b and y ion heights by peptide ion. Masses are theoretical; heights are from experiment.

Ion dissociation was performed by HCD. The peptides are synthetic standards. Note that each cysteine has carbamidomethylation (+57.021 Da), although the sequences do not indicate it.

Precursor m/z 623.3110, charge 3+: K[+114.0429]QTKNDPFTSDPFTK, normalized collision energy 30
147.113 19 y1
248.160 18 y2
357.698 4 b5^2
371.204 16 b2
395.229 4 y3
398.198 8 y7^2
415.212 37 b6^2
463.738 22 b7^2
472.251 10 b3
492.282 100 y4
520.258 32 y9^2
537.272 25 b8^2
587.796 15 b9^2
600.346 5 b4
607.309 8 y5
688.826 21 b11^2
694.341 35 y6
714.389 10 b5
749.365 19 y13^2
795.388 86 y7
813.394 9 y14^2
829.416 58 b6
942.457 29 y8
1039.510 35 y9

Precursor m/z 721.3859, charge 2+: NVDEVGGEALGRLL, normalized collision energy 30
132.102 7 y1
214.119 46 b2
245.186 9 y2
329.146 22 b3
401.287 4 y3
458.188 37 b4
458.309 24 y4
492.795 1 y10^2
557.257 6 b5
571.393 12 y5
599.297 4 b12^2
614.278 2 b6
642.430 17 y6
771.472 6 y7
828.494 20 y8
885.515 100 y9
984.584 29 y10
1113.626 13 y11
1197.586 8 b12
1228.653 39 y12

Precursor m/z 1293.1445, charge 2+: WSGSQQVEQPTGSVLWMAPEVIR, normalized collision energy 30
175.119 11 y1
288.203 5 y2
387.271 9 y3
546.231 9 b5
613.367 73 y5
674.289 16 b6
684.404 51 y6
773.358 24 b7
815.444 40 y7
902.400 19 b8
1001.524 46 y8
1030.459 38 b9
1114.608 25 y9
1213.676 8 y10
1300.708 5 y11
1357.730 12 y12
1458.777 6 y13
1471.681 3 b14
1555.830 100 y14
1584.765 4 b15
1683.889 14 y15
1812.931 12 y16

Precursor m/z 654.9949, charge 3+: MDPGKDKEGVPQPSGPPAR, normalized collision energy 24
175.119 1 y1
247.075 14 b2
341.188 22 y7^2
440.262 3 y4
453.743 100 y9^2
497.283 4 y5
529.244 4 b5
577.779 3 b11^2
584.315 4 y6
641.808 23 b12^2
660.357 3 y13^2
681.368 93 y7
717.870 4 y14^2
762.362 1 b15^2
809.426 3 y8
810.429 4 y16^2
858.955 20 y17^2
906.479 20 y9
916.469 1 y18^2
1057.498 36 b10
1282.610 6 b12
1620.769 1 b16

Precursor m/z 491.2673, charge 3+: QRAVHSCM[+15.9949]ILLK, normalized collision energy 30
147.113 52 y1
260.197 20 y2
296.669 25 b5^2
340.185 10 b6^2
373.281 5 y3
420.201 20 b7^2
440.735 2 y7^2
455.272 30 b4
493.718 88 b8^2
509.265 10 y8^2
550.260 100 b9^2
592.331 18 b5
606.802 45 b10^2
663.344 10 b11^2
793.431 5 y6
880.463 15 y7

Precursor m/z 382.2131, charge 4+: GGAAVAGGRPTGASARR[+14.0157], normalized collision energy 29
115.050 6 b2
186.087 18 b3
189.135 8 y1
257.124 8 b4
348.200 1 y10^3
356.193 1 b5
367.207 23 y11^3
390.887 100 y12^3
415.236 9 y8^2
423.909 69 y13^3
447.588 39 y14^3
471.267 6 y15^3
521.797 1 y10^2
550.308 17 y11^2
585.826 40 y12^2
635.360 3 y13^2

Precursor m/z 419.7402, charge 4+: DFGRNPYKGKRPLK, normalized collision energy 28
147.113 3 y1
263.103 4 b2
344.164 1 b6^2
349.737 8 y6^2
362.898 14 y9^3
413.785 16 y7^2
452.946 1 y11^3
471.953 100 y12^3
476.225 1 b4
495.316 5 y8^2
510.616 5 b13^3
520.976 13 y13^3
543.843 4 y9^2
590.268 10 b5
600.864 1 y10^2
698.467 6 y6
826.562 1 y7
850.384 1 b7

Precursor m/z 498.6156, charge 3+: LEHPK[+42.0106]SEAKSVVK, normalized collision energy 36
147.113 53 y1
243.134 12 b2
246.181 34 y2
316.211 11 y6^2
345.250 5 y3
380.193 36 b3
432.282 21 y4
509.301 4 y9^2
557.827 100 y10^2
560.377 11 y5
575.299 11 b10^2
626.356 22 y11^2
631.414 12 y6
734.383 17 b6
760.456 5 y7
847.488 26 y8
863.426 12 b7
934.463 19 b8
1017.594 11 y9
1114.647 23 y10

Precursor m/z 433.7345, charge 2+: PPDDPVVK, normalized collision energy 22
147.113 29 y1
246.181 14 y2
385.208 57 y7^2
425.167 100 b4
442.302 86 y4
621.288 29 b6
672.356 7 y6
720.356 36 b7
769.409 71 y7

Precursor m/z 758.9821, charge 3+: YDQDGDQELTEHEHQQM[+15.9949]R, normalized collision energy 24
279.098 26 b2
407.156 13 b3
491.220 5 y7^2
522.183 23 b4
555.741 5 y8^2
606.265 15 y9^2
662.807 8 y10^2
694.231 5 b6
727.328 13 y11^2
791.357 18 y12^2
848.871 10 y13^2
877.382 64 y14^2
934.895 100 y15^2
981.432 5 y7
998.924 41 y16^2
1056.438 38 y17^2

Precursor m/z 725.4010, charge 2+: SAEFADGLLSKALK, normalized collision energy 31
147.113 29 y1
159.076 74 b2
260.197 13 y2
288.119 100 b3
331.234 16 y3
415.279 3 y8^2
435.187 20 b4
459.329 10 y4
472.792 6 y9^2
506.225 13 b5
508.311 8 y10^2
546.361 28 y5
581.845 46 y11^2
621.251 9 b6
646.366 44 y12^2
659.445 36 y6
678.273 3 b7
681.885 10 y13^2
772.529 10 y7
791.357 8 b8
829.551 68 y8
944.578 87 y9
1015.615 97 y10
1162.683 51 y11
1190.605 13 b12
1291.726 12 y12
1303.689 13 b13